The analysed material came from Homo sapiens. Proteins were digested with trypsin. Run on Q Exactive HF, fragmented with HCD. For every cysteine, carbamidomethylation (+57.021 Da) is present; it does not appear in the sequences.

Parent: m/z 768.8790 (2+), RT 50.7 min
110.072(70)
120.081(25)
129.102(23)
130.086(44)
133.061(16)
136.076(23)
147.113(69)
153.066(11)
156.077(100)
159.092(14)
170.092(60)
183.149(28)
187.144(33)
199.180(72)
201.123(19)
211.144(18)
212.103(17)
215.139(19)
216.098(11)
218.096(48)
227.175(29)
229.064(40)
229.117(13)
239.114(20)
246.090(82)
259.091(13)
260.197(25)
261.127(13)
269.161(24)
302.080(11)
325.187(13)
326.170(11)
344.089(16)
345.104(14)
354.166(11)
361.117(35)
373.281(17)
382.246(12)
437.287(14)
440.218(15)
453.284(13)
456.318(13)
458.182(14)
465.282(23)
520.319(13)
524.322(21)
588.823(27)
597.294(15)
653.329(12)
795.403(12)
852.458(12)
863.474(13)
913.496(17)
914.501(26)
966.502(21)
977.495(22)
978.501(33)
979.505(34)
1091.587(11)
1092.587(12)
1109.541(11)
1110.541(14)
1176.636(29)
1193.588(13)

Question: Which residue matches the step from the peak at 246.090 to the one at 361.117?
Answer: The spacing comes out at 115.027. That corresponds to aspartate (D), residue mass 115.027.

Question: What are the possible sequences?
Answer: NMDPLNDNVAALLH [99%]

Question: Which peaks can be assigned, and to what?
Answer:
110.072 → imm H
156.077 → y1
218.096 → a2
229.064 → b2-NH3
246.090 → b2
269.161 → y2
325.187 → int(PLN)
326.170 → int(DPL)
344.089 → b3-NH3
361.117 → b3
382.246 → y3
440.218 → int(DPLN)
453.284 → y4
524.322 → y5
588.823 → y11++
653.329 → int(PLNDNV)
852.458 → y8
966.502 → y9
1176.636 → y11

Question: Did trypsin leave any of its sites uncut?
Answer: No site was missed.